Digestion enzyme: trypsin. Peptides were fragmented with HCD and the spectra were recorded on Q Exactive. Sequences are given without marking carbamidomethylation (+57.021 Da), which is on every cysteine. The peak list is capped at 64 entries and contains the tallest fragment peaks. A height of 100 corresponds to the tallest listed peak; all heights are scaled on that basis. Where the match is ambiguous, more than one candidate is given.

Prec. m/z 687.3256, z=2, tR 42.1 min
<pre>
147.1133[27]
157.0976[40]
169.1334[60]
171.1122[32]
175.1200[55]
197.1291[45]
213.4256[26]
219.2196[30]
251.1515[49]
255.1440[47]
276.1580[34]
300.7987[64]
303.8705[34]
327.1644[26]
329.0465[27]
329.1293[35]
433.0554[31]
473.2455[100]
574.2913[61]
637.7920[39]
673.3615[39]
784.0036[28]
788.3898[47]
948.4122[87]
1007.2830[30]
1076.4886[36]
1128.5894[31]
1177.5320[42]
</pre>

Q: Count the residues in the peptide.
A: 12 residues long.

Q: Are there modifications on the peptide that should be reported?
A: Modifications to report: none.

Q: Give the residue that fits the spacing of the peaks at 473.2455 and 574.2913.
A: The match is threonine (T): gap 101.0458, residue mass 101.0477.

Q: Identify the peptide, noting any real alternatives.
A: VPTQCDVTPNSR
Estimated probability: 99%

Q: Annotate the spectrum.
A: {"169.1334": "a2+", "175.1200": "y1+", "197.1291": "b2+", "327.1644": "internal PTQ", "473.2455": "y4+", "574.2913": "y5+", "637.7920": "y11++", "673.3615": "y6+", "788.3898": "y7+", "948.4122": "y8+", "1076.4886": "y9+", "1177.5320": "y10+"}

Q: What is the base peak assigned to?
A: The peak at m/z 473.2455 is y4+: the last 4 residues (PNSR), charge 1+.

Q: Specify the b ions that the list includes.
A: b2.

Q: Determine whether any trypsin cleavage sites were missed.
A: No site was missed.